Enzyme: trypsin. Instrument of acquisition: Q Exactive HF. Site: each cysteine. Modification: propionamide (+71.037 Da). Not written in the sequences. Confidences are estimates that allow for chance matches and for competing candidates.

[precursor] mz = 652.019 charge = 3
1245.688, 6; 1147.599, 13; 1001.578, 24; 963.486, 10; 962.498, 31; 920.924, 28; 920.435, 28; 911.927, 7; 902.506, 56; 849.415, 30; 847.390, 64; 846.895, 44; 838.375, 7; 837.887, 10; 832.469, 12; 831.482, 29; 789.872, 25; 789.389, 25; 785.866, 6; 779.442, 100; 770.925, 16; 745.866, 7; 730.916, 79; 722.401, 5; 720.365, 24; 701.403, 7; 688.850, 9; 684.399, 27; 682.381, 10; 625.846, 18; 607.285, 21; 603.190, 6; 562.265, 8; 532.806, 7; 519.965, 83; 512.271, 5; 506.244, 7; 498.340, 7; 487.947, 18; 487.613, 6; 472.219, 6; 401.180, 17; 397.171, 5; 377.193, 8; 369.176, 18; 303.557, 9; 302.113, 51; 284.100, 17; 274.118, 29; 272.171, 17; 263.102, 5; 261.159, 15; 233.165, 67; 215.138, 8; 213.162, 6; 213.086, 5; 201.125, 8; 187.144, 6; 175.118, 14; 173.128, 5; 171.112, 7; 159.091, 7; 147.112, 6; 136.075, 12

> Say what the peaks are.
y12++	779.442
y11++	730.916
b10++	607.285
a4	369.176
y9++	625.846
y2	272.171
y12-NH3++	770.925
y1	175.118
imm(W)	159.091
y8++	532.806
b4	397.171
y11-NH3++	722.401

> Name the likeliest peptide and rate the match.
[-17.0265]-QGDLPPLWWHIVTRPR
Confidence: confident
Further peaks fit a co-eluting peptide: LFDSNNDGKLELTEMAR, charge 3, m/z 651.65; its peaks: b2 261.159, y3 377.193, y6 720.365, y7 849.415, y8 962.498